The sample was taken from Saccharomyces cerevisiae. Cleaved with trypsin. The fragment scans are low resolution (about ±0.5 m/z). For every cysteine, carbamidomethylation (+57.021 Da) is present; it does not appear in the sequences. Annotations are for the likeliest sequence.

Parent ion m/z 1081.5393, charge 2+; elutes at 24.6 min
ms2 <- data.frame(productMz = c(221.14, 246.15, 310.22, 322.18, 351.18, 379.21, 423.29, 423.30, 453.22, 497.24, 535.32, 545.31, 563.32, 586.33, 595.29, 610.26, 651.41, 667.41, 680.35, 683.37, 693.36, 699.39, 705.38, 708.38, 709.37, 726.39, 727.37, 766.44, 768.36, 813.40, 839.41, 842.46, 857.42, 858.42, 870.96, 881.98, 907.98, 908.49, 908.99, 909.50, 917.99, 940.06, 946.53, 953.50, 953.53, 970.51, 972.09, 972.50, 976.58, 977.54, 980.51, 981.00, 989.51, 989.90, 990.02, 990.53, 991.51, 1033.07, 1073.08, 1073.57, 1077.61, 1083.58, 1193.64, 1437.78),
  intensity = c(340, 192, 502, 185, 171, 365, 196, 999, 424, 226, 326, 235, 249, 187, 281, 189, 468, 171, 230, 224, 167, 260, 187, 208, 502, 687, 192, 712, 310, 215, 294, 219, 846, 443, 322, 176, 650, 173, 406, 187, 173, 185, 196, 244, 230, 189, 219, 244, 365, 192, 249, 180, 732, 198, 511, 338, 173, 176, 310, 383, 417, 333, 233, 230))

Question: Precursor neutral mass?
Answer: The calculation (m/z − 1.00728) × 2 returns 2161.064 Da.

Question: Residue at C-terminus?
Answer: Lysine, written K.

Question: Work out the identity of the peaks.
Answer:
- 310.22: y2 +YK
- 423.30: y3 +L
- 651.41: y5 +EV
- 766.44: y6 +D
- 976.58: y8 +PI
- 1077.61: y9 +T
- 907.98: y16++
- 989.51: y17++ +Y
- 563.32: b6
- 726.39: b7 +Y
- 857.42: b8 +M
- 970.51: b9 +L
- 980.51: y17-H2O++
- 545.31: b6-H2O
- 708.38: b7-H2O
- 839.41: b8-H2O
- 535.32: a6
- 727.37: b7 M+1
- 858.42: b8 M+1
- 977.54: y8 M+1

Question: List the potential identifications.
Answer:
* AIYGGTYMLDTPIDEVLYK (almost certain, 99%)

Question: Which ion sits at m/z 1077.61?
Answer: The m/z 1077.61 peak is y9, meaning the last 9 residues (TPIDEVLYK), charge 1+.

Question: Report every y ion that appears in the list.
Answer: y2, y3, y5, y6, y8, y9, y16 and y17.

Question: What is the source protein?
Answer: Rab GDP-dissociation inhibitor (GDI1, P39958), residues 251 to 269.

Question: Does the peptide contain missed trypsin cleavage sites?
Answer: None present.